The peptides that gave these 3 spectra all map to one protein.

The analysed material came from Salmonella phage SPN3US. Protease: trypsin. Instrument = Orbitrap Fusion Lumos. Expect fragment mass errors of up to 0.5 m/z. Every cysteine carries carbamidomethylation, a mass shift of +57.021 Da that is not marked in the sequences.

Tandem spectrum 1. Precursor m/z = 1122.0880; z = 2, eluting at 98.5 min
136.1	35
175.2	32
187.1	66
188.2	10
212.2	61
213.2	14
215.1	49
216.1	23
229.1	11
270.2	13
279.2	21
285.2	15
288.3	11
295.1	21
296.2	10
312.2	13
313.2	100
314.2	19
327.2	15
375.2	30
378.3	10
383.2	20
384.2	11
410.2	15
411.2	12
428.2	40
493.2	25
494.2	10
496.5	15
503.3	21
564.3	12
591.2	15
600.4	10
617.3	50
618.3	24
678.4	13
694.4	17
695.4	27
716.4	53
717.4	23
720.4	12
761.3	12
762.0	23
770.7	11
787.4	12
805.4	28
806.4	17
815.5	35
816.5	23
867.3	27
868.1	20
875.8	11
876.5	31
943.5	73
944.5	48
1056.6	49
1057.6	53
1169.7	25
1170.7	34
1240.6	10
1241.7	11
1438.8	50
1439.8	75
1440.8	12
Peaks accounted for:
- y8, 943.5
- a2, 187.1
- y6, 716.4
- y5, 617.3
- y13, 1438.8
- b2, 215.1
- y9, 1056.6
- y8 isotope, 944.5
- y7, 815.5
- immonium Y, 136.1
- y1, 175.2
- y16++, 876.5
- y3, 375.2
- b7, 805.4
- b4, 493.2
- y10, 1169.7
- y5 isotope, 618.3
- y6 isotope, 717.4
- y7 isotope, 816.5
- y4, 503.3
- b7 isotope, 806.4
- y2-H2O, 270.2
- b7-H2O, 787.4
- y2, 288.3
- y14++, 770.7
- y11, 1240.6
- y5-NH3, 600.4
- b3, 378.3
- b4 isotope, 494.2
Proposed peptide: DVYDPNTPTALIQVVNQSIR
Reliability: confident
Other contenders: none

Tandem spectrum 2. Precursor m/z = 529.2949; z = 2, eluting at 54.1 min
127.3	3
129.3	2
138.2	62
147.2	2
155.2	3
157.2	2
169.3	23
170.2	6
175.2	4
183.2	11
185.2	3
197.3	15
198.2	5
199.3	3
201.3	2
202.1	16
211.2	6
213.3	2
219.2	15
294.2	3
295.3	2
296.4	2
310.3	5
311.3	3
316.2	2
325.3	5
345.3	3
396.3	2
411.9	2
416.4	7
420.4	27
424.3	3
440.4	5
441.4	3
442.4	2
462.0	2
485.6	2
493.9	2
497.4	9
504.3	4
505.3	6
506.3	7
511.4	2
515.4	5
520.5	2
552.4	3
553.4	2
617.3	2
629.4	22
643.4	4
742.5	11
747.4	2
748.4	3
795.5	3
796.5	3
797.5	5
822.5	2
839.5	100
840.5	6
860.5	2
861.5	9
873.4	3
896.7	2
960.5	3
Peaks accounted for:
- y8, 839.5
- y8++, 420.4
- y6, 629.4
- b2-NH3, 202.1
- b2, 219.2
- y7, 742.5
- y5-H2O, 497.4
- y4, 416.4
- y8 isotope, 840.5
- y5, 515.4
- y1, 175.2
- y3, 345.3
- precursor-H2O++, 520.5
- y1-H2O, 157.2
- y8-NH3, 822.5
- y9++, 493.9
Proposed peptide: AM(+15.99)PLNVAGIR
Reliability: confident
Other contenders: none

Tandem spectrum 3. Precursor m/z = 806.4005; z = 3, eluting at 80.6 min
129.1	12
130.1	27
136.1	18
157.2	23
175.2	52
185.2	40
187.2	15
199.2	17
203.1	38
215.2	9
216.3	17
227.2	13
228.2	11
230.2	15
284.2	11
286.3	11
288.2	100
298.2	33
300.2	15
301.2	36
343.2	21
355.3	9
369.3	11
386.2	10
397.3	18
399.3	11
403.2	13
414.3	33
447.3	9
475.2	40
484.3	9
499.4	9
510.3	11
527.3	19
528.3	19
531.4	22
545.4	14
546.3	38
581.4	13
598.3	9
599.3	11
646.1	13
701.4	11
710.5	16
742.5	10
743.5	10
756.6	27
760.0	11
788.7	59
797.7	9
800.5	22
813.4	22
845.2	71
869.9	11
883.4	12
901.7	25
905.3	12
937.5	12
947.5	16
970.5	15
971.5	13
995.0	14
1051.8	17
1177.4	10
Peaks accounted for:
- y2, 288.2
- y15++, 845.2
- y14++, 788.7
- y1, 175.2
- b2-H2O, 185.2
- b2, 203.1
- b3-H2O, 298.2
- y16++, 901.7
- y1-H2O, 157.2
- y7, 800.5
- y4, 531.4
- b5-NH3, 528.3
- b5-H2O, 527.3
- y19++, 1051.8
- y12++, 710.5
- y8, 947.5
- b5, 545.4
- y11++, 646.1
- y3, 403.2
- b6-NH3, 599.3
- y13++, 760.0
- y6, 743.5
- b6-H2O, 598.3
Proposed peptide: TTLNDAIIGVELDDM(+15.99)GPDKDLR
Reliability: confident
Other contenders: none

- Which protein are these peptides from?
  Putative virion structural protein 2 (SPN3US_0048, G5DEE1).

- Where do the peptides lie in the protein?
  AMPLNVAGIR (120-129), DVYDPNTPTALIQVVNQSIR (261-280), TTLNDAIIGVELDDMGPDKDLR (922-943).

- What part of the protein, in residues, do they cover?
  52 of its 986 residues (5%).